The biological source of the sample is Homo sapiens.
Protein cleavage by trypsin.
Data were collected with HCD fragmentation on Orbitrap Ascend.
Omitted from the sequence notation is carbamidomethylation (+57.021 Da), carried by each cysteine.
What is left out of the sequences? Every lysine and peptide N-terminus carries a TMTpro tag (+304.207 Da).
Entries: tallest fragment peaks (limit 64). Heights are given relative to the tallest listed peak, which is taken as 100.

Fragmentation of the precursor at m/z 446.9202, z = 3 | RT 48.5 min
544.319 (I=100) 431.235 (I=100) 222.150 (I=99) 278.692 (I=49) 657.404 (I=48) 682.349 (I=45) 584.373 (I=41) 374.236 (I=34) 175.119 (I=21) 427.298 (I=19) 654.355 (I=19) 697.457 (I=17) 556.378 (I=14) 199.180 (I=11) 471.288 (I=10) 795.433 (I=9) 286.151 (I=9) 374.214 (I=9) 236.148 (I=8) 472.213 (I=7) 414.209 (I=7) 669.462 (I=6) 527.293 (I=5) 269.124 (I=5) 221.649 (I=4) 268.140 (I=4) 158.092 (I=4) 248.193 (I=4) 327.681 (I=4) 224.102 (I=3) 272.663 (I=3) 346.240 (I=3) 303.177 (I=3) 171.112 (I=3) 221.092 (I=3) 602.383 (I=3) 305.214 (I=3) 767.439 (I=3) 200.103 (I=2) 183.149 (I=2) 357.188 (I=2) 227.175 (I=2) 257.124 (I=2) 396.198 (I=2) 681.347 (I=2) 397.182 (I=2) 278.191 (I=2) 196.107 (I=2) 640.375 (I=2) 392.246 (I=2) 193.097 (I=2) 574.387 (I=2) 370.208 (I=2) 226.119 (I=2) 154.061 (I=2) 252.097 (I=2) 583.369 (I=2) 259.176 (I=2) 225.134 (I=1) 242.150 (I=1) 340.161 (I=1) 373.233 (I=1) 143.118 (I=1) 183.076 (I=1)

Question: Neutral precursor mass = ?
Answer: M = (m/z − 1.00728) × 3 = 1337.739 Da.

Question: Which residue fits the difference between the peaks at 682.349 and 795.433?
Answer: A difference of 113.084 is observed; it matches leucine or isoleucine (L/I), residue mass 113.084.

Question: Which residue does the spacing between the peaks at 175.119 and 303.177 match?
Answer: Delta = 128.058; match: glutamine (Q) (residue mass 128.059).

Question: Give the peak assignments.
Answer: y5 (544.319), y4 (431.235), y6 (657.404), b3 (682.349), b3-H3PO4 (584.373), y1 (175.119), a3 (654.355), b4-H3PO4 (697.457), int LL-CO (199.180), b2-H3PO4 (471.288), b4 (795.433), y2-NH3 (286.151), y3 (374.214), b1 (472.213), y4-NH3 (414.209), y5-NH3 (527.293), y1-NH3 (158.092), y5(2+) (272.663), y2 (303.177), int LG (171.112), whole tag (305.214), a4 (767.439), int AQ (200.103), y3-NH3 (357.188), int LL (227.175), int GAQ (257.124), y6-NH3 (640.375), int LGAQ (370.208), int LGA (242.150), int LG-CO (143.118)

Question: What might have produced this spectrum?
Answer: S[Phospho]PLLLGAQR, probability 0.99